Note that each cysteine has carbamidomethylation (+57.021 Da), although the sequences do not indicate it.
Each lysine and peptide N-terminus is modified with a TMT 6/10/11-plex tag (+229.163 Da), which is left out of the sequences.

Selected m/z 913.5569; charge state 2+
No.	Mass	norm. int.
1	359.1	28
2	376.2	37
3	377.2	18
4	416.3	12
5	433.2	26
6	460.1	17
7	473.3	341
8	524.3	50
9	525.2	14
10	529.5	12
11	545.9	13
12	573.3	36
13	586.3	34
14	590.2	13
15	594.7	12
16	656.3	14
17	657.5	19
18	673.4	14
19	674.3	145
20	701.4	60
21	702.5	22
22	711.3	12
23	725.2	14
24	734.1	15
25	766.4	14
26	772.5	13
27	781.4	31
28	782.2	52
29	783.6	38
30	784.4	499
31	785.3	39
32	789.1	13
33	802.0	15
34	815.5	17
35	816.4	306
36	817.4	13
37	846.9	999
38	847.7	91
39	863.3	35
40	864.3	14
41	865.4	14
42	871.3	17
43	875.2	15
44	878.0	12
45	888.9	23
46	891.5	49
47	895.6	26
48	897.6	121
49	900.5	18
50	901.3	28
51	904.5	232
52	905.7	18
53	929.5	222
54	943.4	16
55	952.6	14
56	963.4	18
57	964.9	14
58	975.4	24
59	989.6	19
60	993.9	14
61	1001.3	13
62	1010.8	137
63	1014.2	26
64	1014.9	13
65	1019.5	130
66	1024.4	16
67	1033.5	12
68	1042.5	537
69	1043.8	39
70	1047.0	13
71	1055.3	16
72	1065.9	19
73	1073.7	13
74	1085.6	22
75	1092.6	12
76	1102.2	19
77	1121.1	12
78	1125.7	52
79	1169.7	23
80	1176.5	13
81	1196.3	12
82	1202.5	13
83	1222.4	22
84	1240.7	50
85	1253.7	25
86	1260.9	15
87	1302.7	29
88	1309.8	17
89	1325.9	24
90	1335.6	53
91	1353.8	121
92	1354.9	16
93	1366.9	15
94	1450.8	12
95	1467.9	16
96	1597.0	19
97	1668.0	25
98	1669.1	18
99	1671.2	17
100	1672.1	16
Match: ETLQDLLPTLPK
How sure: 0.99
Calculated monoisotopic mass: 1825.0966 Da
Matched intensity: 52%
Taxon: Mus musculus
Measured neutral mass: 1825.099 Da
Order not shown by the fragments: T2-L3, P8-T9
Explained peaks: 359.1 (b1), 376.2 (y1), 473.3 (y2), 573.3 (b3), 586.3 (y3), 701.4 (b4), 702.5 (b4 13C), 784.4 (y5), 785.3 (y5 13C), 816.4 (b5), 817.4 (b5 13C), 897.6 (y6), 904.5 (p-H2O 2+), 929.5 (b6), 1010.8 (y7), 1042.5 (b7), 1125.7 (y8), 1240.7 (b9), 1253.7 (y9), 1335.6 (b10-H2O), 1353.8 (b10), 1354.9 (b10 13C)

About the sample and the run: Organism of origin: Mus musculus. Recorded for this sample: material: liver; strain: Collaborative Cross inbred strains (mixed); mixed: 10 Collaborative Cross mice of both sexes plus pooled reference channel. Proteolytic enzyme: trypsin. Instrument = Orbitrap Fusion Lumos; fragmentation = CID. Expect fragment mass errors of up to 0.5 m/z.